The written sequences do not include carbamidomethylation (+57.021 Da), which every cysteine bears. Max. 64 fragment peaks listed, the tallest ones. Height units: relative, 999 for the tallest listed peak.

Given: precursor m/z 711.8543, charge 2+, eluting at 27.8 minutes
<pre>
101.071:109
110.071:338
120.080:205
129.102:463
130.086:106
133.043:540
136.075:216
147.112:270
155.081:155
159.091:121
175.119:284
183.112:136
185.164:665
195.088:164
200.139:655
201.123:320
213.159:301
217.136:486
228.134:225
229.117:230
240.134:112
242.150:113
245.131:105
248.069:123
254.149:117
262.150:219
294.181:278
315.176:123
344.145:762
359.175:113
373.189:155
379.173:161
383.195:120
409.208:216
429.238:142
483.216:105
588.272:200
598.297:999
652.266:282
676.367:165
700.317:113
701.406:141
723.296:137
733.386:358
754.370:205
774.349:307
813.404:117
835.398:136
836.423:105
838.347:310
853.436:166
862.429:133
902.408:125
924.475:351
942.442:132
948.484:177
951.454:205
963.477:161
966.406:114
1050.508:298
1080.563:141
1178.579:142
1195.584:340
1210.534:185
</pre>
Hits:
  VLCSTEGPAVDFK 99%
Modifications: only the fixed ones | Elemental formula: C62H99N15O21S | Calculated monoisotopic mass: 1421.6861 Da | Error: +5.6 ppm | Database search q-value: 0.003 | Order taken from the database: V1-L2, P8-V10
Ions assigned: 120.080 [imm. F] | 129.102 [y1-H2O] | 130.086 [y1-NH3] | 133.043 [imm. C(cam)] | 147.112 [y1] | 185.164 [a2] | 213.159 [b2] | 294.181 [y2] | 373.189 [b3] | 409.208 [y3] | 676.367 [y6] | 733.386 [y7] | 862.429 [y8] | 963.477 [y9] | 1050.508 [y10] | 1210.534 [y11]

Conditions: Sample source (organism): Arabidopsis thaliana. Conditions of this sample: material: anthers; time: flower stage 12-15; genotype: QQS overexpression (35S:QQS-Flag); extract: anti-FLAG immunoprecipitation. The digest was prepared with trypsin. Instrument used: LTQ. Fragmentation used: HCD.